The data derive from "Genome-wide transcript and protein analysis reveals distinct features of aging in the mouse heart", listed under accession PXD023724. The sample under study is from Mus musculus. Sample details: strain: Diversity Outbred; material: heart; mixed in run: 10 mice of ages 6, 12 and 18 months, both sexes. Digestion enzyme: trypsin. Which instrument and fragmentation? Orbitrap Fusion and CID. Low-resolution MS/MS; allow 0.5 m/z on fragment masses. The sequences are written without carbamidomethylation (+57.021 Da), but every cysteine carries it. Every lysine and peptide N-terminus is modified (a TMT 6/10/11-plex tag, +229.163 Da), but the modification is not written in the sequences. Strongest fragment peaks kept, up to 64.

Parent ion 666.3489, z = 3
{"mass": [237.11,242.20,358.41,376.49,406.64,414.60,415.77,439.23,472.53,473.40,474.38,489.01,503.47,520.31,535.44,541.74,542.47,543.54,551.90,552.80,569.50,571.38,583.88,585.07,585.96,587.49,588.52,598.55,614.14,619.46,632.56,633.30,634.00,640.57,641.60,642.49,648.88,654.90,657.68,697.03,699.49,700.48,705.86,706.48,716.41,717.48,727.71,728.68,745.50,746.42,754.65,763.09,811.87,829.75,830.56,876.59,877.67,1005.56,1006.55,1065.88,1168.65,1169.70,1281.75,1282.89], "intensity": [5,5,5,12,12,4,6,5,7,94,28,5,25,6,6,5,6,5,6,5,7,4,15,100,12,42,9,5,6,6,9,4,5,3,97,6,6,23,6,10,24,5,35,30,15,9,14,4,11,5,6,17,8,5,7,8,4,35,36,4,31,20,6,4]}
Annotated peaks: 358.41 (y_1-H2O), 376.49 (y_1), 473.40 (y_2), 474.38 (y_2 isotope), 503.47 (b_7++), 569.50 (y_3-H2O), 585.07 (b_8++), 587.49 (y_3), 588.52 (y_3 isotope), 632.56 (b_9-H2O++ or b_4), 641.60 (b_9++), 697.03 (b_10-H2O++), 699.49 (y_4-NH3), 700.48 (y_4-NH3 isotope), 705.86 (b_10++), 716.41 (y_4), 745.50 (b_5), 746.42 (b_5 isotope), 763.09 (b_11++), 876.59 (b_6), 877.67 (b_6 isotope), 1005.56 (b_7), 1168.65 (b_8), 1169.70 (b_8 isotope), 1281.75 (b_9), 1282.89 (b_9 isotope)
Peptide call: GEDTLMEYLENPK
Match probability: 0.99
Mods: only the fixed ones; Chemical formula: C82[13C]8H143N17[15N]2O29S; Theoretical neutral mass: 1996.0229 Da; Share of listed intensity explained: 68%; Backbone bonds with an ion: 8 of 12; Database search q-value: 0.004; Source protein: Cytochrome c, somatic (Cycs, P62897); Position in protein: 61-73; Measured neutral mass: 1996.025 Da; Termini: one end was not made by the enzyme